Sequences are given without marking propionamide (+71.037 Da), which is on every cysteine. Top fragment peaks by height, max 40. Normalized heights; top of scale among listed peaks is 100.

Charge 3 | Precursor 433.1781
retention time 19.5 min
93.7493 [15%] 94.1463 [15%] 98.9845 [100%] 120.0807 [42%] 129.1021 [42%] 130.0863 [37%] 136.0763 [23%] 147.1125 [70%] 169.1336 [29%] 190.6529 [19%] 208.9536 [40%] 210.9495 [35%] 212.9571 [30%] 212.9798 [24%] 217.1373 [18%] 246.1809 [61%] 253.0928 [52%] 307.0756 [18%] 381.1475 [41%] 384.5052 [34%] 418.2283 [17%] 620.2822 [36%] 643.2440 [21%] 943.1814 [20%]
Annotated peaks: 147.1125 y1+; 246.1809 y2+; 253.0928 b2+; 381.1475 b3+; 643.2440 b5+; 129.1021 y1-H2O+; 130.0863 y1-NH3+; 120.0807 immonium F
Sequence: DHQFDM(ox)M(ox)DVK
Est. probability: 0.99
Modifications: oxidation on M6 and oxidation on M7 | Precursor error: +0.8 ppm | Matched intensity: 44% | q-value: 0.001 | Organism: Bos taurus | Observed mass: 1296.512 Da | Residues the ladder does not order: D1-H2, F4-D5, M6-D8

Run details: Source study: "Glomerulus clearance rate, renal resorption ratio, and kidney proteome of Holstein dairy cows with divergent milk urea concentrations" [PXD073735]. organism=Bos taurus. Experimental condition: strain: German Holstein; material: kidney cortex and medulla; medium: total mixed ration, 15% crude protein. enzyme=trypsin. The peptides were measured on Q Exactive HF.